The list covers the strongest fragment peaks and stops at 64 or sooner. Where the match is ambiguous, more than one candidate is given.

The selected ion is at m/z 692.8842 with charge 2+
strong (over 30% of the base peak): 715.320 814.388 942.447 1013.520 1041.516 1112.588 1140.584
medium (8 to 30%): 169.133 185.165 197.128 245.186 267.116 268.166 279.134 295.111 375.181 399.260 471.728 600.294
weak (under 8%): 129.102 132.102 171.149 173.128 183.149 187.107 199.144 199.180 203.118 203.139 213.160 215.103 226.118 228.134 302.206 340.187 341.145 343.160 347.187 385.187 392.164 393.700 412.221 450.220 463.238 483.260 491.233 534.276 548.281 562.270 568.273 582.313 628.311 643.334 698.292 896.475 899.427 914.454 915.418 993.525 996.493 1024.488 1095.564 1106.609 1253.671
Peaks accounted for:
- y1 +L, 132.102
- y2 +L, 245.186
- b3 +RSM, 375.181
- b5 +PQ, 600.294
- b6 +D, 715.320
- b7 +V, 814.388
- b8 +Q, 942.447
- b8 2+, 471.728
- b9 +V, 1041.516
- b10 +V, 1140.584
- b11 +L, 1253.671
- b6-NH3, 698.292
- b9-NH3, 1024.488
- a3, 347.187
- a8, 914.454
- a9, 1013.520
- a10, 1112.588
- int(VV-CO), 171.149
- int(VL-CO), 185.165
- int(DV-CO), 187.107
- int(VV), 199.144
- int(VL), 213.160
- int(DV), 215.103
- int(PQ), 226.118
- int(VQ), 228.134
- int(PQD), 341.145
- int(QDV), 343.160
- int(PQDVQ), 568.273
What it could be:
* RSMPQDVQVVLL: 99%
Chemical formula: C60H105N17O18S | Matched intensity: 73% | Cleavages seen: 8 of 11 | Neutral mass: 1383.754 Da

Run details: Sample origin: Caenorhabditis elegans. The sample: strain: syp-4::ha(ie29); gfp::cosa-1(meIs8); genotype: HA-tagged SYP-4, GFP-tagged COSA-1; material: meiotic nuclei from germline; time: young adult (48 hours after L1); medium: peptone-enriched nematode growth medium with E. coli OP50; treatment: bait: anti-HA antibody (SYP-4::HA); extract: anti-HA immunoprecipitation, in-gel digestion. Peptides were produced with chymotrypsin as the protease.